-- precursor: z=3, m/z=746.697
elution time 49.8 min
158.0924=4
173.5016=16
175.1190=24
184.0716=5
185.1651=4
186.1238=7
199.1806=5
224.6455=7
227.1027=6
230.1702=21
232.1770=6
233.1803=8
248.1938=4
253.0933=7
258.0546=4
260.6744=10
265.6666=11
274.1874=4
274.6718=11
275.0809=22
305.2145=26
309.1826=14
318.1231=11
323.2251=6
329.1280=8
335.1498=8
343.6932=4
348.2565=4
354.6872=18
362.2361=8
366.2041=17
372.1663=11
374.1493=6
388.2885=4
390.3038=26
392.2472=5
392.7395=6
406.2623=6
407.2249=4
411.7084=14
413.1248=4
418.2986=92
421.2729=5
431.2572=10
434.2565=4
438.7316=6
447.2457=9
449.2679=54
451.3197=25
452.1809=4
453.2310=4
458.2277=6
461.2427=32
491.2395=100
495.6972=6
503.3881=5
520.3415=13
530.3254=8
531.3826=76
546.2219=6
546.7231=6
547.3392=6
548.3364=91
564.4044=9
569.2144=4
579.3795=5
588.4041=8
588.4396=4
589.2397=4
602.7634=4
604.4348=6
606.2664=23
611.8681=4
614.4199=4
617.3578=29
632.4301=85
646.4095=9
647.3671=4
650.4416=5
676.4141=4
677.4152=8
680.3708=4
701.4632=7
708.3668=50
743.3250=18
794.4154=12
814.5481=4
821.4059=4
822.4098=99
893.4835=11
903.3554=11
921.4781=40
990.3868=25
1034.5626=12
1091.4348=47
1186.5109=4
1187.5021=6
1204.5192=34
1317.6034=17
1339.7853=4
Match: [TMTpro]-GSVC[Carbamidomethyl]NVLLTSC[Carbamidomethyl]HDGVC[Carbamidomethyl]R 99%
Modifications: a TMTpro tag on the N-terminus, carbamidomethylation on C4, carbamidomethylation on C11 and carbamidomethylation on C16
Chemical formula: C84[13C]7H153N27[15N]2O30S3
Backbone bonds with an ion: 15 of 16
Measured neutral mass: 2237.069 Da
Residues the ladder does not order: G14-V15
Assignments: 158.0924: y1-NH3, 175.1190: y1, 253.0933: int. HD, 275.0809: int. C[Carbamidomethyl]N, 305.2145: whole tag, 318.1231: y2-NH3, 335.1498: y2, 362.2361: b1, 372.1663: y6++, 374.1493: int. VC[Carbamidomethyl]N, 413.1248: int. C[Carbamidomethyl]HD, 421.2729: a2, 431.2572: b2-H2O, 449.2679: b2, 452.1809: y7++, 491.2395: y4, 495.6972: y8++, 520.3415: a3, 530.3254: b3-H2O, 546.2219: y9++, 546.7231: y9++ 13C, 548.3364: b3, 589.2397: y5-NH3, 602.7634: y10++, 606.2664: y5, 680.3708: a4, 708.3668: b4, 743.3250: y6, 794.4154: a5, 822.4098: b5, 893.4835: a6, 903.3554: y7, 921.4781: b6, 990.3868: y8, 1034.5626: b7, 1091.4348: y9, 1186.5109: y10-H2O, 1187.5021: y10-NH3, 1204.5192: y10, 1317.6034: y11

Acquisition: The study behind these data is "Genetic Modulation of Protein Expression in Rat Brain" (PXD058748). Sample source (organism): Rattus norvegicus. Recorded for this sample: material: whole brain. The proteins were cleaved with trypsin. Peptides were fragmented with HCD and the spectra were recorded on Orbitrap Fusion.